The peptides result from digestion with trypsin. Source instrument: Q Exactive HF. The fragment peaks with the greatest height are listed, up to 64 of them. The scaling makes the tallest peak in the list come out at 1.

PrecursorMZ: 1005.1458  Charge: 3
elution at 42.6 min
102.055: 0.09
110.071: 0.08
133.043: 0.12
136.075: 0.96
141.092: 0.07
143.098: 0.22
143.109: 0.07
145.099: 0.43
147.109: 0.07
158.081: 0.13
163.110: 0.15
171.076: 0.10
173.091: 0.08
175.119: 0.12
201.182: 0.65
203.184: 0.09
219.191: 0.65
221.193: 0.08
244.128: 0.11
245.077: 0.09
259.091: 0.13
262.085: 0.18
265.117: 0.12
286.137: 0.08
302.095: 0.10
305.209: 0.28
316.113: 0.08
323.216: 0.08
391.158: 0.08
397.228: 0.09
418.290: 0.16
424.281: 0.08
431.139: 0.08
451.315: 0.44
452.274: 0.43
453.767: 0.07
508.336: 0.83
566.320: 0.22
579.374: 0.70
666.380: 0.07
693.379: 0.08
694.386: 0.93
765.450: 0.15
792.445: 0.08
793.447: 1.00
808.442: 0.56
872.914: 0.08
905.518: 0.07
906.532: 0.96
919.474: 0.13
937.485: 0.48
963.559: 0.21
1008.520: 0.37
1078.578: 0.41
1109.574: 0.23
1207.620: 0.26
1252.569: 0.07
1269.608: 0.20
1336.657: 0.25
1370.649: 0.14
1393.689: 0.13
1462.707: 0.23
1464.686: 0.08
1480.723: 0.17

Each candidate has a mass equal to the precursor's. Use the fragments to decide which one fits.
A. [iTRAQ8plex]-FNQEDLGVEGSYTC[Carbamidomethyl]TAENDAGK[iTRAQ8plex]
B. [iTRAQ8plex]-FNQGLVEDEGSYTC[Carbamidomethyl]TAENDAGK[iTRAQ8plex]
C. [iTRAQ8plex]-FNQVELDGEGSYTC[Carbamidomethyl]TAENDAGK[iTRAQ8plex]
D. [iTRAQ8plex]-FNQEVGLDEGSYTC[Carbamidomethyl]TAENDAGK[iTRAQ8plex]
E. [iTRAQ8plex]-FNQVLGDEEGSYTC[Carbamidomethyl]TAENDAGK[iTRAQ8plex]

E, that is, [iTRAQ8plex]-FNQVLGDEEGSYTC[Carbamidomethyl]TAENDAGK[iTRAQ8plex].

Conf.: confident
Fragment ions: {"immonium E": 102.055, "immonium C(cam)": 133.043, "immonium Y": 136.075, "internal-TA": 173.091, "internal-DE": 245.077, "internal-EE": 259.091, "internal-TC[Carbamidomethyl]": 262.085, "internal-YT": 265.117, "internal-LGD": 286.137, "internal-GDE": 302.095, "tag ion": 305.209, "internal-EEG": 316.113, "a1+": 424.281, "internal-GDEE": 431.139, "y1+": 451.315, "b1+": 452.274, "y2+": 508.336, "b2+": 566.320, "y3+": 579.374, "a3+": 666.380, "b3+": 694.386, "a4+": 765.450, "b4+": 793.447, "y5+": 808.442, "b5+": 906.532, "y6-H2O+": 919.474, "y6+": 937.485, "b6+": 963.559, "y7+": 1008.520, "b7+": 1078.578, "y8+": 1109.574, "b8+": 1207.620, "y9-NH3+": 1252.569, "y9+": 1269.608, "b9+": 1336.657, "y10+": 1370.649, "b10+": 1393.689, "b11-H2O+": 1462.707, "b11+": 1480.723}